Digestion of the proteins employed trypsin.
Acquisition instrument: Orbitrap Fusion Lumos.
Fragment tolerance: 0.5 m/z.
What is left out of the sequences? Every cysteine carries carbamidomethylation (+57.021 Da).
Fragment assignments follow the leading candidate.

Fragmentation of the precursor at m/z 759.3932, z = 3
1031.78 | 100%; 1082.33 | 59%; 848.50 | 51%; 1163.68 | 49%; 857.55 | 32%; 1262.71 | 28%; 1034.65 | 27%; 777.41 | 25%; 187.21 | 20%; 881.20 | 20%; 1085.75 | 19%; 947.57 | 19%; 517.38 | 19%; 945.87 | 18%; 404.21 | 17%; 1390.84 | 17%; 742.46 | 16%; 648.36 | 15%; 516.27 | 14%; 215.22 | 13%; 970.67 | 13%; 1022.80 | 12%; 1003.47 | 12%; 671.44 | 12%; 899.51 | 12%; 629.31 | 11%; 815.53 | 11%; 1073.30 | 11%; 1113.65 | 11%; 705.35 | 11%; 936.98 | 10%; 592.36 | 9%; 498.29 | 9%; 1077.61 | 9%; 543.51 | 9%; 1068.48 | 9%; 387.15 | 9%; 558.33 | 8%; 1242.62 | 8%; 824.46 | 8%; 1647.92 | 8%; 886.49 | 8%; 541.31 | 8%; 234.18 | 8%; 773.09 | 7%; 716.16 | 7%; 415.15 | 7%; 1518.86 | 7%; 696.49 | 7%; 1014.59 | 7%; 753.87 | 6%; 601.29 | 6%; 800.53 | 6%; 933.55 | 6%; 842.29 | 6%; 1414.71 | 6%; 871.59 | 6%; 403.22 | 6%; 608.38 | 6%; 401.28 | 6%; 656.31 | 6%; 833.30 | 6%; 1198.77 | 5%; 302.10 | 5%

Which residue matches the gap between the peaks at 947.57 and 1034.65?
Taking the difference yields 87.08, in agreement with serine (S), residue mass 87.03.

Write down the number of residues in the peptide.
Length: 21 residues.

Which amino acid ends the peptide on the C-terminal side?
That is lysine (K).

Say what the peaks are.
1031.78 y19++
1082.33 y20++
848.50 y8+
1163.68 y11+
1262.71 y12+
1034.65 y10+
777.41 y7+
187.21 a2+
881.20 y16++
947.57 y9+
517.38 y5+
945.87 y17++
404.21 y4+
1390.84 y13+
648.36 y6+
516.27 b5+
215.22 b2+
1003.47 y18++
629.31 b6+
1073.30 y20-H2O++
1113.65 b10+
936.98 b17++
498.29 b5-H2O+
387.15 b4+
1242.62 b11+
824.46 y15++
1647.92 y15+
886.49 b8+
234.18 y2+
1518.86 y14+
1014.59 b9+
601.29 a6+
871.59 b16-H2O++
656.31 b12-H2O++

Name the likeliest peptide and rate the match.
LTGDEIEQKVESVAEMLGISK (confidence 99%)

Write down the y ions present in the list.
y2, y4, y5, y6, y7, y8, y9, y10, y11, y12, y13, y14, y15, y16, y17, y18, y19 and y20.

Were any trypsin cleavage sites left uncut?
1 altogether: after K9.